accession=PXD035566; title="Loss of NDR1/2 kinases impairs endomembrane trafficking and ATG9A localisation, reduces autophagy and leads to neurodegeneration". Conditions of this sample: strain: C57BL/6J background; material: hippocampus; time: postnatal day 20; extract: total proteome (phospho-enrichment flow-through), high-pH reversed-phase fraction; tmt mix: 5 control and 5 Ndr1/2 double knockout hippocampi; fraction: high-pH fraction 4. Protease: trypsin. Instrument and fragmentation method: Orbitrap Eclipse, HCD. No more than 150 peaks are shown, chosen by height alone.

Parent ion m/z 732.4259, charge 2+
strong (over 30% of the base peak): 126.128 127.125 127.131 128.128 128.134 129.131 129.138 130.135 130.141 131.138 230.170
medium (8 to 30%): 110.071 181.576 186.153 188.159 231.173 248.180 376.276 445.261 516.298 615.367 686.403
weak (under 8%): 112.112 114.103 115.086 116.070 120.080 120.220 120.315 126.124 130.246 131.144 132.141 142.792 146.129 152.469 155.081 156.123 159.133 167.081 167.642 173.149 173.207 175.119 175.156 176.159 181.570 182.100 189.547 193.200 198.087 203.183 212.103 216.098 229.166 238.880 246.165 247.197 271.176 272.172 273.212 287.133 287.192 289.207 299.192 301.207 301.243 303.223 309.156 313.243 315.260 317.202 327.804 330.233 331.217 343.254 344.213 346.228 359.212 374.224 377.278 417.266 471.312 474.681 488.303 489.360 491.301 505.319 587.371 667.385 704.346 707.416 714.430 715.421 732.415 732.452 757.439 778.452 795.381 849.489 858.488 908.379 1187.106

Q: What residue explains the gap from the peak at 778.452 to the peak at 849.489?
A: They sit 71.037 apart, and that matches alanine (A) (residue mass 71.037).

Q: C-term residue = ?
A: Residue: lysine (K).

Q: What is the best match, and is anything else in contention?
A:
1) [+229.1629]-SGAAVAATTEK[+229.1629] (99%)

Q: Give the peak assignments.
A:
126.124,reporter
126.128,reporter
127.125,reporter
127.131,reporter
128.128,reporter
128.134,reporter
129.131,reporter
129.138,reporter
130.135,reporter
130.141,reporter
131.138,reporter
131.144,reporter
132.141,reporter 13C
230.170,cleaved tag
231.173,cleaved tag 13C
289.207,a1
317.202,b1
346.228,a2
374.224,b2
376.276,y1
377.278,y1 13C
417.266,a3
445.261,b3
488.303,a4
505.319,y2
516.298,b4
587.371,a5
615.367,b5
686.403,b6
707.416,y4
757.439,b7
778.452,y5
849.489,y6
858.488,b8